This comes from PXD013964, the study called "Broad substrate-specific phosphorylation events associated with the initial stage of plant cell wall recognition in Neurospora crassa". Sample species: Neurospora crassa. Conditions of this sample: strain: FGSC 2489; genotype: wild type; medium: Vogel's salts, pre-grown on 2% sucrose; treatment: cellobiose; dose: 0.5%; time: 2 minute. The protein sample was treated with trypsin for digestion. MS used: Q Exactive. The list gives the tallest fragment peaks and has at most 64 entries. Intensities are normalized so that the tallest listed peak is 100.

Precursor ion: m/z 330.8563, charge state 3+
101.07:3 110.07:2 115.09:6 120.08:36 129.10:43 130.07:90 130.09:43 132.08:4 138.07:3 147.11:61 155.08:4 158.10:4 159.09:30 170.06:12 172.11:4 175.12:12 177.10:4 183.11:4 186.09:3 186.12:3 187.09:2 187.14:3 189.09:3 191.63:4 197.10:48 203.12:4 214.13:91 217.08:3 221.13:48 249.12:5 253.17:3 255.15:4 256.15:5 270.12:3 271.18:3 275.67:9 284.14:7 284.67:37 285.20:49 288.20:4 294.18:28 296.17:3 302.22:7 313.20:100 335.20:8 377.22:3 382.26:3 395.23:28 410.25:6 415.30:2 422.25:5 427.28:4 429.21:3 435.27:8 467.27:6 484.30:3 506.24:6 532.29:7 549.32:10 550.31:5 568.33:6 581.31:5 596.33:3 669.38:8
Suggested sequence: GRVPWTFK
Confidence in the match: 0.99
Modified residues: none
Matched intensity: 68%
Bonds covered: 7 of 7
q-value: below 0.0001
Organism: Neurospora crassa
Observed mass: 989.547 Da
Order taken from the database: none
Interpreted peaks: imm. F = 120.08, y1-H2O = 129.10, y1-NH3 = 130.09, y1 = 147.11, imm. W = 159.09, b2-NH3 = 197.10, b2 = 214.13, internal TF-CO = 221.13, internal TF = 249.12, internal PW-CO = 256.15, internal PW = 284.14, a3 = 285.20, y2 = 294.18, b3-NH3 = 296.17, b3 = 313.20, y3-H2O = 377.22, a4 = 382.26, y3 = 395.23, b4 = 410.25, y7^2 = 467.27, a5 = 568.33, y4 = 581.31, b5 = 596.33